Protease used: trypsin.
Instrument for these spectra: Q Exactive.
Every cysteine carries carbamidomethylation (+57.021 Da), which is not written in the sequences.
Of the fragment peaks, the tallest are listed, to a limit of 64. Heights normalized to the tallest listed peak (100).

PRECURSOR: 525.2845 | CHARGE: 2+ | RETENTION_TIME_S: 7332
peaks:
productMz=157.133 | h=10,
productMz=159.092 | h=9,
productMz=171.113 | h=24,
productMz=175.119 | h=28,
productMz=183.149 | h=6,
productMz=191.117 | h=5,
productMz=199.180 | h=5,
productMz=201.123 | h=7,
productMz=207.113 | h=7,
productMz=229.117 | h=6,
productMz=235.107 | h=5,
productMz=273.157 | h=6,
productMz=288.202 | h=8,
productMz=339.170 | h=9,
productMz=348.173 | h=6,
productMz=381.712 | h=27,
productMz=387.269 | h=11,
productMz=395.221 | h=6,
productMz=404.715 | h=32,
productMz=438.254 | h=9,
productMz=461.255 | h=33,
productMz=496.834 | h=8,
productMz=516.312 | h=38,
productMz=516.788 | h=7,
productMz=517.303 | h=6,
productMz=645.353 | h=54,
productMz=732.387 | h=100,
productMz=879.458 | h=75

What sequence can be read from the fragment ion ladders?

The 2+ precursor ion, m/z 525.2845, has neutral mass 1048.554 Da.

We read the y series from the C-terminus, starting from water plus a proton (19.018):
y1 175.119: +156.101 = R
y2 288.202: +113.083 = L/I
y3 387.269: +99.067 = V
y4 516.312: +129.043 = E
y5 645.353: +129.041 = E
y6 732.387: +87.034 = S
y7 879.458: +147.071 = F
Remainder from the last y ion to MH+: 170.10 = maybe A + V, or G + L/I; order not shown

Partial sequence: [170.10 Da]FSEEVLR. L is written for L/I.

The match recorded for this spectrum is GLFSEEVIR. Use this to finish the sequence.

170.10 Da is GL, whose residues add up to 170.106.
Peptide mass: 1048.555 Da (calculated).

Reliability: confident, 99%
Peak annotations: 732.387 [y6]; 879.458 [y7]; 645.353 [y5]; 516.312 [y4]; 175.119 [y1]; 171.113 [b2]; 387.269 [y3]; 288.202 [y2]; 201.123 [int(EV-CO)]; 207.113 [int(FS-CO)]; 229.117 [int(EV)]; 235.107 [int(FS)]